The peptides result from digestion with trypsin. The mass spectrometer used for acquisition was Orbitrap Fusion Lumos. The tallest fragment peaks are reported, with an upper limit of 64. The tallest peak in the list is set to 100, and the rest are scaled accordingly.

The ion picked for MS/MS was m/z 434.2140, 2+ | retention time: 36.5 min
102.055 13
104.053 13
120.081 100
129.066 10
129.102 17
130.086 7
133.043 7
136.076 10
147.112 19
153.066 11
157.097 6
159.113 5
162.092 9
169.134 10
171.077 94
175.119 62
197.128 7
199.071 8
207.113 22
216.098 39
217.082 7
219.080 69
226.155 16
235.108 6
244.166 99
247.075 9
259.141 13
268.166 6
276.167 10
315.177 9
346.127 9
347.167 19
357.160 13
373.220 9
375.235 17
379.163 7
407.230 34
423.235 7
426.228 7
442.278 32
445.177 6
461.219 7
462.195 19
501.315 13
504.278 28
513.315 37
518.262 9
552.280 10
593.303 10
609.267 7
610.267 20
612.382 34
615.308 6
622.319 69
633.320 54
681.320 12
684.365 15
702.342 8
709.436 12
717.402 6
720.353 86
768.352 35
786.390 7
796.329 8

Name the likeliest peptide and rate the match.
FSEEVTR (prob. 99%)

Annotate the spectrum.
{"175.119": "y1+", "276.167": "y2+", "375.235": "y3+", "504.278": "y4+", "633.320": "y5+", "720.353": "y6+", "235.108": "b2+", "259.141": "y2-NH3+", "615.308": "y5-H2O+", "702.342": "y6-H2O+", "207.113": "a2+", "346.127": "SEE internal", "102.055": "immonium E", "120.081": "immonium F"}

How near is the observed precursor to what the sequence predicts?
With a calculated m/z of 434.2140, the error comes to +0.1 ppm.

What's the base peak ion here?
m/z 120.081 is due to immonium F, that is, the immonium ion of phenylalanine.

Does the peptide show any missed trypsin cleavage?
No missed cleavages.